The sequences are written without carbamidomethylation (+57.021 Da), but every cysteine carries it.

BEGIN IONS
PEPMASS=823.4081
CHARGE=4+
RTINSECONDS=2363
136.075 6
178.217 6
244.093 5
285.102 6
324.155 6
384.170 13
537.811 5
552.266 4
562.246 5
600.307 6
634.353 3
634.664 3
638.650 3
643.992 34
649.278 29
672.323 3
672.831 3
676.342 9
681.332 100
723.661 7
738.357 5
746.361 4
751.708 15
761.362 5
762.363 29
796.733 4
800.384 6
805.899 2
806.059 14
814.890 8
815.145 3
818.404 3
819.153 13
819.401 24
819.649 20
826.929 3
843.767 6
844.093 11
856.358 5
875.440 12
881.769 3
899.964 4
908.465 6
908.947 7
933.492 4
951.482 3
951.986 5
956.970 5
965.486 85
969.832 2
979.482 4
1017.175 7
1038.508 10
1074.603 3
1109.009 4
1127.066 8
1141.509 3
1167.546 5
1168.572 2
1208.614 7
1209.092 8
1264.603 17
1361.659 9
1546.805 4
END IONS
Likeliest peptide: SSDVDPGLLPLPGPALVGEGGPSSAGTVWGESER (45%); else YSGVNQSMLFDKLITNTAEAVLQKMDDMK (10%)
Ions assigned (top candidate): [(672.831, "y13-H2O++"), (819.153, "parent-NH3++++"), (819.401, "parent-NH3++++ isotope"), (819.649, "parent-NH3++++ 2nd isotope")]

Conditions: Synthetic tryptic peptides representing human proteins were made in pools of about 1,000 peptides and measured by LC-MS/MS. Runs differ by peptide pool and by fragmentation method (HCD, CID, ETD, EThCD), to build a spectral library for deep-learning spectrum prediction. Sample conditions: run type: standard; material: synthetic tryptic peptide pool. Fragmentation by HCD; spectra measured on Orbitrap Fusion ETD. Origin: chemical peptide synthesis.